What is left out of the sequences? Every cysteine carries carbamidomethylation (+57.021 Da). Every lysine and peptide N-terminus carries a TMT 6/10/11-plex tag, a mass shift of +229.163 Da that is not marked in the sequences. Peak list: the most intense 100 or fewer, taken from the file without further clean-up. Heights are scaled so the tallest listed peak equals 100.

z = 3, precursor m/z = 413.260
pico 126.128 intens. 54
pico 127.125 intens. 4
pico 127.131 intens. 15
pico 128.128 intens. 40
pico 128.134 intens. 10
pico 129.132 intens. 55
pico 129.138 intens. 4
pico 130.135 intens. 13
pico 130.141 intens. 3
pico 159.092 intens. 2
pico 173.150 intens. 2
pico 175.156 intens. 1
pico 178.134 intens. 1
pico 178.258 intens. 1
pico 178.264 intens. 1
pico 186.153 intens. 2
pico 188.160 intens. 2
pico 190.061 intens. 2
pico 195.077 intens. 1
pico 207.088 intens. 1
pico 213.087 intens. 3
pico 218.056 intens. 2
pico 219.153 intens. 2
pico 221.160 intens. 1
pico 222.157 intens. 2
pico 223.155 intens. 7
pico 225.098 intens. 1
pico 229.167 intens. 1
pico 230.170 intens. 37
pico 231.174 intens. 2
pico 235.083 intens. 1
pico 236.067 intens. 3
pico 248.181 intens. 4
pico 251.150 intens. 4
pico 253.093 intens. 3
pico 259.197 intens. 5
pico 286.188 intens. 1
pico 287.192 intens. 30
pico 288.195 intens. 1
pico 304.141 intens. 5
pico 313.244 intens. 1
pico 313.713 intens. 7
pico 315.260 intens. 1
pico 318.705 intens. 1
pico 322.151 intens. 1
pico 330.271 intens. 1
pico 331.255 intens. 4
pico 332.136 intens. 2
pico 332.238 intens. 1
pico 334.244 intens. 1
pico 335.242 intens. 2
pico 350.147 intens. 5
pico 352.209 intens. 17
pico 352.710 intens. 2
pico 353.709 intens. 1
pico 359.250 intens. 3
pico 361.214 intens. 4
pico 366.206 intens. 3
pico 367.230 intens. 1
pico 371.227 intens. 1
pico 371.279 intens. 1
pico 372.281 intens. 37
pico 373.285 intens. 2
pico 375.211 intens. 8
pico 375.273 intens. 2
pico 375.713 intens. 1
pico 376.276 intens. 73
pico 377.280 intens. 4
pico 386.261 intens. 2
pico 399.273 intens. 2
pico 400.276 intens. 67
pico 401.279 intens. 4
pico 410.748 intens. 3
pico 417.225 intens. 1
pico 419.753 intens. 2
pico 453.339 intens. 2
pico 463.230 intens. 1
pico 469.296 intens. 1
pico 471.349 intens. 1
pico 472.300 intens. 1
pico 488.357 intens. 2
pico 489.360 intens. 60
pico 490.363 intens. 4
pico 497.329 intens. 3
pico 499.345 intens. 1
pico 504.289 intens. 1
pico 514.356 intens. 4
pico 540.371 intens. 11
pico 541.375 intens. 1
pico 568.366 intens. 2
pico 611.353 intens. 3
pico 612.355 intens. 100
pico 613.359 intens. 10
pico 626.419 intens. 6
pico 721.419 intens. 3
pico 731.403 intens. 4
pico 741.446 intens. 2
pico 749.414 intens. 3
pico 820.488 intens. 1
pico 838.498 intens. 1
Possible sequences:
* GLPDHLK: 0.99
Theoretical neutral mass: 1236.7596 Da | Bonds covered: 6 of 6 | Order not fixed by the main ion series: none
What each peak is:
126.128: reporter ion
127.125: reporter ion
127.131: reporter ion
128.128: reporter ion
128.134: reporter ion
129.132: reporter ion
129.138: reporter ion
130.135: reporter ion
130.141: reporter ion
213.087: int(PD)
223.155: int(HL-CO)
225.098: int(DH-CO)
230.170: intact tag
231.174: intact tag isotope
251.150: int(HL)
253.093: int(DH)
259.197: a(1)
287.192: b(1)
288.195: b(1) isotope
313.713: y(3)++
350.147: int(PDH)
359.250: y(1)-NH3
366.206: b(5)-H2O++
371.227: y(4)++
372.281: a(2)
373.285: a(2) isotope
375.211: b(5)++
375.713: b(5)++ isotope
376.276: y(1)
377.280: y(1) isotope
400.276: b(2)
401.279: b(2) isotope
410.748: y(5)-H2O++
419.753: y(5)++
463.230: int(LPDH)
471.349: y(2)-H2O
489.360: y(2)
490.363: y(2) isotope
497.329: b(3)
612.355: b(4)
613.359: b(4) isotope
626.419: y(3)
721.419: a(5)
731.403: b(5)-H2O
741.446: y(4)
749.414: b(5)
820.488: y(5)-H2O
838.498: y(5)

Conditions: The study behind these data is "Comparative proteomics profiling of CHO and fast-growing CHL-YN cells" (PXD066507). The sample was sourced from Cricetulus griseus. Sample details: tmt channels: CHO-K1-IgG cells, CHL-YN-IgG cells, lung tissue (triplicates); fraction: 12. The proteins had been digested by trypsin. The spectra come from Orbitrap Fusion Lumos, and fragmentation was by HCD.